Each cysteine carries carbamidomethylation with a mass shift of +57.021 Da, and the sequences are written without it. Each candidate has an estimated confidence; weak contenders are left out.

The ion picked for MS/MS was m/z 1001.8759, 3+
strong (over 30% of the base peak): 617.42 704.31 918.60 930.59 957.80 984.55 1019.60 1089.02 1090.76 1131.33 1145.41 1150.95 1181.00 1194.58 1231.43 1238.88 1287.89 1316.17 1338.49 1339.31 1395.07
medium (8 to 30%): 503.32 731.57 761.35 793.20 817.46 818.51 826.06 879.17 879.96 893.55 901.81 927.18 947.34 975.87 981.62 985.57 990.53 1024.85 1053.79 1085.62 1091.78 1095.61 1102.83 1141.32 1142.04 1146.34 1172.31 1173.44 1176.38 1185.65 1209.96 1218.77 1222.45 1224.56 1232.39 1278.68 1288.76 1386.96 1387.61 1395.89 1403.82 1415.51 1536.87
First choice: KLQTLVDVGLGYVTLGQQATTLSGGEAQR (99%)
Mods: none
Molecular formula: C130H219N37O44
Matched intensity: 34%
Bond coverage: 13 of 28
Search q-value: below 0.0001
From protein: UvrABC system protein A (uvrA, P63382)
Taxon: Staphylococcus aureus
Precursor neutral mass: 3002.606 Da
Order not fixed by the main ion series: K1-Y12, T14-L15, G16-Q17, A27-Q28
What each peak is:
mz,ion
503.32,y4
617.42,y6
704.31,y7
817.46,y8
893.55,b17++
918.60,y9
957.80,b18++
1019.60,y10
1090.76,y11
1091.78,y11 iso1
1150.95,b22++
1194.58,b23++
1218.77,y12
1287.89,b12
1288.76,b12 iso1
1316.17,b26++
1386.96,b13
1403.82,y14
1415.51,b28++

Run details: The origin of the sample is Staphylococcus aureus subsp. aureus str. Newman. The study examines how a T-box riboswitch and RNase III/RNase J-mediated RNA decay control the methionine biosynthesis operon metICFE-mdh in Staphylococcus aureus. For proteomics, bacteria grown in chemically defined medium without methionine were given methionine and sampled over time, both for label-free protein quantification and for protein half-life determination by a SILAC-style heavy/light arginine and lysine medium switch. enzyme=trypsin. MS/MS fragmentation: CID. Fragment masses are of low resolution, good to about 0.5 m/z.